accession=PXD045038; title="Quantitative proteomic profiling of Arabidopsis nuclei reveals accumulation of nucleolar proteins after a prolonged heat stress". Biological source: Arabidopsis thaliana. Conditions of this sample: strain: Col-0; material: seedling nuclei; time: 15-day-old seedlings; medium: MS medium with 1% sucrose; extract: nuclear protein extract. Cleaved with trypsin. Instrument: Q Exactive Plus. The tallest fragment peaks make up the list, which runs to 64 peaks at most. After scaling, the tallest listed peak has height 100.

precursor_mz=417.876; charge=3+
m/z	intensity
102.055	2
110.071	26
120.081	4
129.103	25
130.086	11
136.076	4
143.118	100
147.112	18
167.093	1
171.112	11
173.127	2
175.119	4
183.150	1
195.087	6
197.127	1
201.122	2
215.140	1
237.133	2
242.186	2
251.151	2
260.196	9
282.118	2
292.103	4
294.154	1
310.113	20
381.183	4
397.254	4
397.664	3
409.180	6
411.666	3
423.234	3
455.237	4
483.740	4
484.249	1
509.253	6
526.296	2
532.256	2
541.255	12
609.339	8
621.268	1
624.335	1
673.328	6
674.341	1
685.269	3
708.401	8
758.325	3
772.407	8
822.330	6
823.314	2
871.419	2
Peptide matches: {"GLDGHVM[Oxidation]EHLK": "99%"}
Modified residues: oxidation on M7; Calculated monoisotopic mass: 1250.6078 Da; Share of listed intensity explained: 79%; Cleavages seen: 8 of 10; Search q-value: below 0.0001; Neutral mass: 1250.606 Da; Order not shown by the fragments: G1-L2, H5-V6
Fragment assignments: 102.055 immonium E, 110.071 immonium H, 129.103 y1-H2O, 130.086 y1-NH3, 143.118 a2, 147.112 y1, 167.093 internal GH-CO, 171.112 b2, 195.087 internal GH, 237.133 internal HV, 242.186 y2-H2O, 251.151 internal HL, 260.196 y2, 294.154 internal GHV, 310.113 internal DGH, 397.254 y3, 409.180 internal DGHV, 423.234 y7-CH4SO 2+, 455.237 y7 2+, 483.740 y8 2+, 526.296 y4, 532.256 y9-H2O 2+, 541.255 y9 2+, 673.328 y5, 708.401 y6-CH4SO